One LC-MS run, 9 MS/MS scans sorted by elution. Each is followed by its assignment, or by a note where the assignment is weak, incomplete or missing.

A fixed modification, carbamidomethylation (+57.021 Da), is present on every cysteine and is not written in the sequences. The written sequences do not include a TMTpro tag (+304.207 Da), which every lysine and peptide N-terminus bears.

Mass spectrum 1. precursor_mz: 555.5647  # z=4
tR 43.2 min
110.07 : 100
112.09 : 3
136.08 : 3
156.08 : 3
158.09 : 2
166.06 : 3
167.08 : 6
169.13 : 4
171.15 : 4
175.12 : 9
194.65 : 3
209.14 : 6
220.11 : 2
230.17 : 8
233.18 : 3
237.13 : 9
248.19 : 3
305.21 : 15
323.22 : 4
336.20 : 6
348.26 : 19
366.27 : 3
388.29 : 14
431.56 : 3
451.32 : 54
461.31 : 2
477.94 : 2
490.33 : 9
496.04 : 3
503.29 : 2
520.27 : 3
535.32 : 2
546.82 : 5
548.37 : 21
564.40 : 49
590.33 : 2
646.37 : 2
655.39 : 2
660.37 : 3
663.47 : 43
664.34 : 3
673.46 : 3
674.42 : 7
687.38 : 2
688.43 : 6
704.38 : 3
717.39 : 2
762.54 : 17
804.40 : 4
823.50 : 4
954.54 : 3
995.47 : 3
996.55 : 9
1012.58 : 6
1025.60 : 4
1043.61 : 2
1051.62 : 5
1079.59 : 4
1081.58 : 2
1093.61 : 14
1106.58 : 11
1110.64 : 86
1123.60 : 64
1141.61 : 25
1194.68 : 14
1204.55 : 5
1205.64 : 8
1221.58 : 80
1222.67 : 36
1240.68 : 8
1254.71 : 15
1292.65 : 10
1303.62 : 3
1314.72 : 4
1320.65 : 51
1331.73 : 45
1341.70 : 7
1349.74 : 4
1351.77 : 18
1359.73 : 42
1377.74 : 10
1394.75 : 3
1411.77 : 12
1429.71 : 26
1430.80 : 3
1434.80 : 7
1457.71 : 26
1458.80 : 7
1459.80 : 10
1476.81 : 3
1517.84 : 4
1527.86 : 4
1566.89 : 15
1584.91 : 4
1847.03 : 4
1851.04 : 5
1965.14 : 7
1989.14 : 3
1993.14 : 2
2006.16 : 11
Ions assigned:
| m/z | ion |
|---|---|
| 110.07 | imm. H |
| 112.09 | imm. R-NH3 |
| 209.14 | VH-CO internal |
| 237.13 | VH internal |
| 305.21 | whole tag |
| 336.20 | VHV internal |
| 451.32 | y1 |
| 564.40 | y2 |
| 663.47 | y3 |
| 762.54 | y4 |
| 823.50 | b4-H3PO4 |
| 1123.60 | b7-H3PO4 |
| 1204.55 | b7-NH3 |
| 1221.58 | b7 |
| 1222.67 | b8-H3PO4 |
| 1292.65 | a8 |
| 1303.62 | b8-NH3 |
| 1320.65 | b8 |
| 1359.73 | b9-H3PO4 |
| 1429.71 | a9 |
| 1457.71 | b9 |
| 1458.80 | b10-H3PO4 |
| 1459.80 | b10-H3PO4 iso1 |
Call: RRHS[+79.9663]GQDVHVVLK, probability 0.99

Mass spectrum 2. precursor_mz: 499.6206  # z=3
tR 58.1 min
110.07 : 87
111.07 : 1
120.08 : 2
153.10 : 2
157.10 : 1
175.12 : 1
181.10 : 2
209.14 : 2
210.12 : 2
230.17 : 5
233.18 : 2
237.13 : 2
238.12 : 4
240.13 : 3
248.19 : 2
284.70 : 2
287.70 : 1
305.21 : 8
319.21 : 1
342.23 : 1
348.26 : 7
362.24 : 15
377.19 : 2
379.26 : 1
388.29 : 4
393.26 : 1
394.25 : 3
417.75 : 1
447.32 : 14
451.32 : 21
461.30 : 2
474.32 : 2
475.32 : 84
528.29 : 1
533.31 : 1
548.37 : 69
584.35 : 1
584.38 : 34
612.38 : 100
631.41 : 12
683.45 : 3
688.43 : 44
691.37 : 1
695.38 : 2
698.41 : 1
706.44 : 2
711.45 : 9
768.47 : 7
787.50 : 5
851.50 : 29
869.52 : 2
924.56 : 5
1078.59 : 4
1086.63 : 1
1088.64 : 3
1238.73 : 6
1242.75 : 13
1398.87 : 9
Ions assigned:
| m/z | ion |
|---|---|
| 110.07 | imm. H |
| 157.10 | VG internal |
| 209.14 | HV-CO internal |
| 237.13 | HV internal |
| 305.21 | whole tag |
| 362.24 | b1 |
| 394.25 | y5-H3PO4 2+ |
| 447.32 | a2 |
| 451.32 | y1 |
| 475.32 | b2 |
| 548.37 | y2 |
| 584.38 | a3 |
| 612.38 | b3 |
| 631.41 | y3-H3PO4 |
| 683.45 | a4 |
| 688.43 | y4-H3PO4 |
| 711.45 | b4 |
| 768.47 | b5 |
| 787.50 | y5-H3PO4 |
| 851.50 | b6-H3PO4 |
| 924.56 | y6-H3PO4 |
Call: GLHVGT[+79.9663]PK, probability 0.99

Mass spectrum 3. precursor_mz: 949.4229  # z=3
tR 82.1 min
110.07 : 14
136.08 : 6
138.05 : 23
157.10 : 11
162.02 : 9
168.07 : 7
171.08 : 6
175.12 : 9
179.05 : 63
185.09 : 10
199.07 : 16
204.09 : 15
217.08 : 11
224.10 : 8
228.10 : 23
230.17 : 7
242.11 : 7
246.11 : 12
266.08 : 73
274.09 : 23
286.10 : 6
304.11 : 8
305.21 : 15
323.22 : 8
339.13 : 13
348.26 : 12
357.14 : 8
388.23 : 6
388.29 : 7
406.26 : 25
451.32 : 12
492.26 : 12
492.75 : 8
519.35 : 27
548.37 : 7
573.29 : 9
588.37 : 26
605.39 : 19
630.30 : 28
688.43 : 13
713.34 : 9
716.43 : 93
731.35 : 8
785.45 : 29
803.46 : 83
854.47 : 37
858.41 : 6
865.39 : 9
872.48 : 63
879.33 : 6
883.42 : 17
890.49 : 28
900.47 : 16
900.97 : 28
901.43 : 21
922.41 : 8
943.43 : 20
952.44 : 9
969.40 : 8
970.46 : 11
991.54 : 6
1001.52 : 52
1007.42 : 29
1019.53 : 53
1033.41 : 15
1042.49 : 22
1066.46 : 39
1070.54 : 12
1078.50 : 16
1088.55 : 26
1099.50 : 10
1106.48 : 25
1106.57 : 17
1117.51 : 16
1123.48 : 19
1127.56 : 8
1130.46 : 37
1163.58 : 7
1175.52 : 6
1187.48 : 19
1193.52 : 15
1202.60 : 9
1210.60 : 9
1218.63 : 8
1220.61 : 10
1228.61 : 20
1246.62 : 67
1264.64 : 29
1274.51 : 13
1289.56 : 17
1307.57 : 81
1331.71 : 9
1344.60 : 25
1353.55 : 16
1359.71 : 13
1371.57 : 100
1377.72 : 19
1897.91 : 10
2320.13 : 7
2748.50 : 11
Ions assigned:
| m/z | ion |
|---|---|
| 110.07 | imm. H |
| 157.10 | PS-CO internal |
| 179.05 | y1 |
| 185.09 | PS internal |
| 199.07 | SE-H2O internal |
| 217.08 | SE internal |
| 224.10 | PSG-H2O internal |
| 228.10 | SGT-H2O internal |
| 242.11 | PSG internal |
| 246.11 | SGT internal |
| 266.08 | y2 |
| 286.10 | SSE-H2O internal |
| 304.11 | SSE internal |
| 305.21 | whole tag |
| 406.26 | b1 |
| 519.35 | b2 |
| 588.37 | b3-H3PO4 |
| 716.43 | b4-H3PO4 |
| 803.46 | b5-H3PO4 |
| 879.33 | y7 |
| 883.42 | b5-H2O |
| 890.49 | b6-H3PO4 |
| 901.43 | b5 |
| 969.40 | y9-CH4SO |
| 970.46 | b6-H2O |
| 1019.53 | b7-H3PO4 |
| 1033.41 | y9 |
| 1066.46 | y10-CH4SO |
| 1099.50 | b7-H2O |
| 1106.57 | b8-H3PO4 |
| 1117.51 | b7 |
| 1123.48 | y11-CH4SO |
| 1130.46 | y10 |
| 1163.58 | b9-H3PO4 |
| 1187.48 | y11 |
| 1264.64 | b10-H3PO4 |
| 1274.51 | y12 |
| 1307.57 | y13-CH4SO |
| 1344.60 | b10-H2O |
| 1353.55 | y13-H2O |
| 1371.57 | y13 |
| 1377.72 | b11-H3PO4 |
Call: TLS[+79.9663]QSSESGTLPSGPPGHTM[+15.9949]EVSC, probability 0.98

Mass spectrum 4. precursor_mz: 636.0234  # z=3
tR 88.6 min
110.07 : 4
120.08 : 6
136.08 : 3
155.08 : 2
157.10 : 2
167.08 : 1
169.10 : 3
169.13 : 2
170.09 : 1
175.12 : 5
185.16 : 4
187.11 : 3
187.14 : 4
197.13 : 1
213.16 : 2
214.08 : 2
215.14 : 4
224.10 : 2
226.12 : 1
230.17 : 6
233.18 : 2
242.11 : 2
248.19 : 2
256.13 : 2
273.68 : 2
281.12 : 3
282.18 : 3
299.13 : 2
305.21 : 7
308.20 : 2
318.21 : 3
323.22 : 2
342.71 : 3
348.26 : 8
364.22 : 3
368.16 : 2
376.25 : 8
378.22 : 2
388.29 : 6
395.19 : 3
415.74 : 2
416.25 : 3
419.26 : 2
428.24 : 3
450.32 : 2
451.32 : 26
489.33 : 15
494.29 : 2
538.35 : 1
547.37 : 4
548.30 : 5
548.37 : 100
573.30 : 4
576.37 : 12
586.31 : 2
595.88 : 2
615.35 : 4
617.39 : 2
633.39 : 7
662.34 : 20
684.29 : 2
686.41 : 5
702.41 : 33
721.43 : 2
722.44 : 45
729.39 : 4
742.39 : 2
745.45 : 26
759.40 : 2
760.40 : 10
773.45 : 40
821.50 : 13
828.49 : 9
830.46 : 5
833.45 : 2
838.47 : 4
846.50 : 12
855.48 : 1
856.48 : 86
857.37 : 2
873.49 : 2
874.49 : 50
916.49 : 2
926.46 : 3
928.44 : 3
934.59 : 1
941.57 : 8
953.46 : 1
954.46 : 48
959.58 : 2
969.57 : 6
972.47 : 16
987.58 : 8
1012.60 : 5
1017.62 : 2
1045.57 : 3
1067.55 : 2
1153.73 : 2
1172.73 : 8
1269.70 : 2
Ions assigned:
| m/z | ion |
|---|---|
| 169.10 | VS-H2O internal |
| 185.16 | LV-CO internal |
| 187.11 | VS internal |
| 187.14 | TL-CO internal |
| 197.13 | TL-H2O internal |
| 213.16 | LV internal |
| 215.14 | TL internal |
| 305.21 | whole tag |
| 318.21 | y3 2+ |
| 348.26 | a1 |
| 376.25 | b1 |
| 451.32 | y1 |
| 489.33 | b2 |
| 548.37 | y2 |
| 576.37 | b3 |
| 617.39 | y3-H2O |
| 633.39 | b4 |
| 702.41 | b5-H3PO4 |
| 722.44 | y4 |
| 773.45 | b6-H3PO4 |
| 821.50 | y5 |
| 874.49 | b7-H3PO4 |
| 934.59 | y6 |
| 954.46 | b7-H2O |
| 972.47 | b7 |
| 987.58 | b8-H3PO4 |
| 1017.62 | y7-H2O |
| 1067.55 | b8-H2O |
Call: ALSGS[+79.9663]ATLVSSPK, probability 0.99

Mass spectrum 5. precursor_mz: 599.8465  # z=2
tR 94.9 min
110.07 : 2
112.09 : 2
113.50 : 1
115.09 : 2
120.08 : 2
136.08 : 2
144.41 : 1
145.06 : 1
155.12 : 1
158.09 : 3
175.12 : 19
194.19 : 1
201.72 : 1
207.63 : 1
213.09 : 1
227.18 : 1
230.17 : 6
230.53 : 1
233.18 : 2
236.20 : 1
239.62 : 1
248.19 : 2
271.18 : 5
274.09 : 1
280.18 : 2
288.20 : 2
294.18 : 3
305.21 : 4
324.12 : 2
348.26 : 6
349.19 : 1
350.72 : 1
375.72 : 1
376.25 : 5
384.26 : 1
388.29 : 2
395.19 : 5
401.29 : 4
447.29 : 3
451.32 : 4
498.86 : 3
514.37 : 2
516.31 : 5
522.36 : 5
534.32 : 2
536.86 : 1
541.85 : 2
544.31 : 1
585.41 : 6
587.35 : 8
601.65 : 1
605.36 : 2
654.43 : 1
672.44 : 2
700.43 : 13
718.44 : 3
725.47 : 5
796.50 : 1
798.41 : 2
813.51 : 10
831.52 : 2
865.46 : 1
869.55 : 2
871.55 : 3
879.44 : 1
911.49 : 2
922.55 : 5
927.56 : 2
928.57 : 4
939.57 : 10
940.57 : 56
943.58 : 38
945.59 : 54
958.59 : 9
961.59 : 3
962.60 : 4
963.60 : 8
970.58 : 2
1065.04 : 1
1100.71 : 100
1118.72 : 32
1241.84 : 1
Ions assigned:
| m/z | ion |
|---|---|
| 112.09 | imm. R-NH3 |
| 158.09 | y1-NH3 |
| 175.12 | y1 |
| 271.18 | y2-NH3 |
| 288.20 | y2 |
| 305.21 | whole tag |
| 348.26 | a1 |
| 376.25 | b1 |
| 384.26 | y3-NH3 |
| 401.29 | y3 |
| 447.29 | b2 |
| 514.37 | y4 |
| 516.31 | b3-H3PO4 |
| 585.41 | y5 |
| 587.35 | b4-H3PO4 |
| 654.43 | y6-H3PO4 |
| 700.43 | b5-H3PO4 |
| 725.47 | y7-H3PO4 |
| 798.41 | b5 |
| 813.51 | b6-H3PO4 |
| 911.49 | b6 |
Call: AAS[+79.9663]ALLLR, probability 0.99

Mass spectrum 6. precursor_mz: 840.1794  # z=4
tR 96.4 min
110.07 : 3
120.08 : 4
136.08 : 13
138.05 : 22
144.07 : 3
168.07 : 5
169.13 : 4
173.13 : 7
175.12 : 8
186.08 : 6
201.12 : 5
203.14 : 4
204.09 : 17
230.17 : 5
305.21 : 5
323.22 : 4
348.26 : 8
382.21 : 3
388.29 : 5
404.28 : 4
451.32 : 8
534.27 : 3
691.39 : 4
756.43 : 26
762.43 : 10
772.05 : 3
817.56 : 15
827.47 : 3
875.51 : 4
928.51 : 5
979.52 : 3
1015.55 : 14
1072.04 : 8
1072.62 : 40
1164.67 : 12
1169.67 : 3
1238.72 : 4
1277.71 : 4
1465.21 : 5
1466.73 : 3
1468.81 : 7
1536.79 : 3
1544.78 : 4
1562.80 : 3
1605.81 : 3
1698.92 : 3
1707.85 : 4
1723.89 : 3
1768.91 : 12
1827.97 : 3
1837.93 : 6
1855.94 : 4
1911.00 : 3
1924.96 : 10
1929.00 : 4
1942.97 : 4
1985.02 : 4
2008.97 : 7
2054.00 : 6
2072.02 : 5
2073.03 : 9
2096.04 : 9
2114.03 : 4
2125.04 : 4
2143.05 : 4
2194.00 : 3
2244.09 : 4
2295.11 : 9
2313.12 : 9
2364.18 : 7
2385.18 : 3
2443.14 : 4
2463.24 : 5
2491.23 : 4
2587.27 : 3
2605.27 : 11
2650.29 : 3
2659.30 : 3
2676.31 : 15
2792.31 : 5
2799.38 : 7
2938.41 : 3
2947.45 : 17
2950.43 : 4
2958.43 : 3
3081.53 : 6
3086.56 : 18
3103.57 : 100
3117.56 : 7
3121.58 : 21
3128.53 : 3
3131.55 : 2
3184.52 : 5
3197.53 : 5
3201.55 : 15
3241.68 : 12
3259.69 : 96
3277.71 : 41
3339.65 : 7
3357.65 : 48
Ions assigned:
| m/z | ion |
|---|---|
| 120.08 | imm. F |
| 175.12 | y1 |
| 305.21 | whole tag |
| 691.39 | b4 |
| 762.43 | b5 |
| 817.56 | y4 |
| 875.51 | b6 |
| 1072.04 | y15-H3PO4 2+ |
| 1164.67 | y7 |
| 1536.79 | y10 |
| 1605.81 | y11-H3PO4 |
| 1723.89 | b13-H3PO4 |
| 2096.04 | b16-H3PO4 |
| 2194.00 | b16 |
| 2385.18 | y17-H3PO4 |
| 2443.14 | b19-H3PO4 |
| 2799.38 | y21-H3PO4 |
| 3357.65 | p |
Call: GVTEAIQNFSFRS[+79.9663]QEDMSEPLKR, probability 0.65; or GVTEAIQNFS[+79.9663]FRSQEDMSEPLKR, probability 0.25
The doubt is over which residue is modified.

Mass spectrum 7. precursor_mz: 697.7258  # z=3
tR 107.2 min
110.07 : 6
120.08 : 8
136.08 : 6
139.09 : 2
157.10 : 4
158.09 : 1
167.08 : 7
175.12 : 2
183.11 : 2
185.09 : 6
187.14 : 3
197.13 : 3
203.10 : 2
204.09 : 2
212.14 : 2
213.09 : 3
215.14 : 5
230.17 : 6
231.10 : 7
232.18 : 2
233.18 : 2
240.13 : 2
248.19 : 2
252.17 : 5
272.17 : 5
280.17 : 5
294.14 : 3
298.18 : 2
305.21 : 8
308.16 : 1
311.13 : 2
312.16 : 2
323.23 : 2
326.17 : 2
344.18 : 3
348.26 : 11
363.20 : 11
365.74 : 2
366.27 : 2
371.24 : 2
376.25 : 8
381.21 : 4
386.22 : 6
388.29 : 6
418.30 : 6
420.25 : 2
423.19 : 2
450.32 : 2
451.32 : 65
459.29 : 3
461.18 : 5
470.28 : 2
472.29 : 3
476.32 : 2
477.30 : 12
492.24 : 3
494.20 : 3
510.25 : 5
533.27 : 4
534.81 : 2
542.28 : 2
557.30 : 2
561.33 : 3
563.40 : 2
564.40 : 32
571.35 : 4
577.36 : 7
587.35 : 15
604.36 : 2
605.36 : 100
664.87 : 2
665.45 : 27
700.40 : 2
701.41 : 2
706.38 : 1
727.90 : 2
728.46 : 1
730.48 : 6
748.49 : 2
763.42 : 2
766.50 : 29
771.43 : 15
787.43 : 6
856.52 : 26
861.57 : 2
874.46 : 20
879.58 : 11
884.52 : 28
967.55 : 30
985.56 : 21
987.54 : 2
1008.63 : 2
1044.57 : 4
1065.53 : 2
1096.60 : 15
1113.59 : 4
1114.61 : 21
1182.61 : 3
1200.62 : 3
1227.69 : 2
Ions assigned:
| m/z | ion |
|---|---|
| 185.09 | TT-H2O internal |
| 187.14 | LT-CO internal |
| 197.13 | LT-H2O internal |
| 203.10 | TT internal |
| 213.09 | TE-H2O internal |
| 215.14 | LT internal |
| 231.10 | TE internal |
| 305.21 | whole tag |
| 326.17 | LTE-H2O internal |
| 344.18 | LTE internal |
| 348.26 | a1 |
| 376.25 | b1 |
| 451.32 | y1 |
| 459.29 | b2-H2O |
| 477.30 | b2 |
| 564.40 | y2 |
| 577.36 | a3 |
| 587.35 | b3-H2O |
| 605.36 | b3 |
| 665.45 | y3 |
| 748.49 | y4-H2O |
| 766.50 | y4 |
| 771.43 | b5-H3PO4 |
| 861.57 | y5-H2O |
| 879.58 | y5 |
| 884.52 | b6-H3PO4 |
| 985.56 | b7-H3PO4 |
| 1008.63 | y6 |
| 1065.53 | b7-H2O |
| 1114.61 | b8-H3PO4 |
| 1227.69 | b9-H3PO4 |
Call: ATQPS[+79.9663]LTELTTLK, probability 0.99

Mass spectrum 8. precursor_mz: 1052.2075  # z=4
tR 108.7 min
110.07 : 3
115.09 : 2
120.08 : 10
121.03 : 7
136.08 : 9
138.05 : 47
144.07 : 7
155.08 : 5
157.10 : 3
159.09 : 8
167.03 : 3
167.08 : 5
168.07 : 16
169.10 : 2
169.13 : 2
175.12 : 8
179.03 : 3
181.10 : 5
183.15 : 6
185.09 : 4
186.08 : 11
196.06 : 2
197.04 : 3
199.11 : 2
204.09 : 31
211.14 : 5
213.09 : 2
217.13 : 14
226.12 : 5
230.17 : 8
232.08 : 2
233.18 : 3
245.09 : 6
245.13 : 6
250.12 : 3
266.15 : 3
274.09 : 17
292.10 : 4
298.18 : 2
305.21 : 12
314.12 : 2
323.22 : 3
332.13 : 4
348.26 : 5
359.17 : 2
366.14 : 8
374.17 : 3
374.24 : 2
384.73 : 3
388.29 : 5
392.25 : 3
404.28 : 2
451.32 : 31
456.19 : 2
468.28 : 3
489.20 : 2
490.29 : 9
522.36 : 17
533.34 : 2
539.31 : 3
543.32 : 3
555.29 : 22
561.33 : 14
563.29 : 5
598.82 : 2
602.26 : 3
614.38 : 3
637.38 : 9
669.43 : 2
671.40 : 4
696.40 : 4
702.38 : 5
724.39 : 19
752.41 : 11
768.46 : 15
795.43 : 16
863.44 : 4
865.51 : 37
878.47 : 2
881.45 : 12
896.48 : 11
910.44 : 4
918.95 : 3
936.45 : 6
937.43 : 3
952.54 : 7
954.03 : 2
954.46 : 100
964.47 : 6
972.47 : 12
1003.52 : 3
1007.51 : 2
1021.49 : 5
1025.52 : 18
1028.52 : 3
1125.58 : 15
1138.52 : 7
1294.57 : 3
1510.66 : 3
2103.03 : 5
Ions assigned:
| m/z | ion |
|---|---|
| 120.08 | imm. F |
| 136.08 | imm. Y |
| 159.09 | imm. W |
| 305.21 | whole tag |
| 359.17 | NPF internal |
| 374.17 | PFE internal |
| 451.32 | y1 |
| 489.20 | PFED internal |
| 490.29 | b2 |
| 522.36 | y2 |
| 533.34 | a3 |
| 543.32 | b3-H2O |
| 561.33 | b3 |
| 563.29 | y7 2+ |
| 602.26 | PFGGNE internal |
| 637.38 | y3 |
| 696.40 | a4 |
| 724.39 | b4 |
| 752.41 | y4 |
| 795.43 | b5 |
| 863.44 | y5-H2O |
| 878.47 | b6-H2O |
| 881.45 | y5 |
| 896.48 | b6 |
| 1007.51 | b7-H2O |
| 1025.52 | b7 |
| 1028.52 | y6 |
| 1125.58 | y7 |
| 1510.66 | b11-H3PO4 |
Call: GQAYATEWS[+79.9663]DDESGNPFGGNEANGGANPFEDDAK, probability 0.65; or GQAYATEWSDDES[+79.9663]GNPFGGNEANGGANPFEDDAK, probability 0.25
The doubt is over which residue is modified.

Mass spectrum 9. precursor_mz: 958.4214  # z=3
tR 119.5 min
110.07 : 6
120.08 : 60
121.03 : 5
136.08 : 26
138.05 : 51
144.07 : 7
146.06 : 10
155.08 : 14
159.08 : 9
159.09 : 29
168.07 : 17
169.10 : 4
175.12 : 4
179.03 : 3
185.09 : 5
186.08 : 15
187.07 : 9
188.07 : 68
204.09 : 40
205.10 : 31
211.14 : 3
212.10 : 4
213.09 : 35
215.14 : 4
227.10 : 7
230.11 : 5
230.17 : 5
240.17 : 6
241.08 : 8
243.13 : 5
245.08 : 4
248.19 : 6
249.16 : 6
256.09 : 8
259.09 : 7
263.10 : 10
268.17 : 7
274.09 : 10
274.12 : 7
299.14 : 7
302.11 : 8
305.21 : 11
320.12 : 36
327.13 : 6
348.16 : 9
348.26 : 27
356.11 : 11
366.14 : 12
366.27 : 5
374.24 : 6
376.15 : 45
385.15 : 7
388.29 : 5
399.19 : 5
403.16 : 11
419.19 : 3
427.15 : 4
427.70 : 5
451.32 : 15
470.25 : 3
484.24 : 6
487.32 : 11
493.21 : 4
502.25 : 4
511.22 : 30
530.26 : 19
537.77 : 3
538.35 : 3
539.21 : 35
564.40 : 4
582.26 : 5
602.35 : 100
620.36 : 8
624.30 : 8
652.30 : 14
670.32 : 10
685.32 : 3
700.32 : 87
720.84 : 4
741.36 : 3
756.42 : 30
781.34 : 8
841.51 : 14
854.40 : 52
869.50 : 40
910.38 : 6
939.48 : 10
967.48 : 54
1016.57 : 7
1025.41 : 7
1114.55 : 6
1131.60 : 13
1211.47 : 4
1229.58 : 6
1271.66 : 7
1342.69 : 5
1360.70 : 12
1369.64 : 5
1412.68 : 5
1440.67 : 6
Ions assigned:
| m/z | ion |
|---|---|
| 120.08 | imm. F |
| 136.08 | imm. Y |
| 155.08 | PG internal |
| 159.08 | GT internal |
| 159.09 | imm. W |
| 169.10 | AP internal |
| 185.09 | DP-CO internal |
| 187.07 | DA internal |
| 205.10 | y1 |
| 212.10 | GTA-H2O internal |
| 213.09 | DP internal |
| 215.14 | IE-CO internal |
| 230.11 | GTA internal |
| 241.08 | EE-H2O internal |
| 243.13 | IE internal |
| 245.08 | ED internal |
| 259.09 | EE internal |
| 263.10 | FD internal |
| 268.17 | PGL internal |
| 299.14 | YY-CO internal |
| 302.11 | y2-H2O |
| 305.21 | whole tag |
| 320.12 | y2 |
| 327.13 | YY internal |
| 376.15 | PDY internal |
| 487.32 | b2-H3PO4 |
| 530.26 | PGLFD internal |
| 539.21 | PDYY internal |
| 602.35 | b3-H3PO4 |
| 652.30 | PDYYI internal |
| 700.32 | b3 |
| 756.42 | b5-H3PO4 |
| 781.34 | PDYYIE internal |
| 854.40 | b5 |
| 869.50 | b6-H3PO4 |
| 939.48 | a6 |
| 967.48 | b6 |
| 1016.57 | b7-H3PO4 |
| 1114.55 | b7 |
| 1131.60 | b8-H3PO4 |
| 1229.58 | b8 |
| 1360.70 | b11-H3PO4 |
| 1369.64 | b10-H2O |
| 1440.67 | b11-H2O |
Call: S[+79.9663]LDPGLFDGTAPDYYIEEDADW, probability 0.90

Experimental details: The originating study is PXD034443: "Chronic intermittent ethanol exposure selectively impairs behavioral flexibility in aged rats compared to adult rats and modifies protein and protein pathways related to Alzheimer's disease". Species of origin: Rattus norvegicus. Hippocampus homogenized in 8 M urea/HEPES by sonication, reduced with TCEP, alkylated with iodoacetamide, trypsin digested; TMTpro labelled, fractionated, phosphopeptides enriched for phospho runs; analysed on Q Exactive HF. Experimental condition: material: hippocampus; time: aged (70 weeks old at start); extract: phosphopeptide enrichment; tmt mix: ethanol gavage and water gavage rats; fraction: 5. The peptides result from digestion with trypsin. The instrument was Q Exactive HF.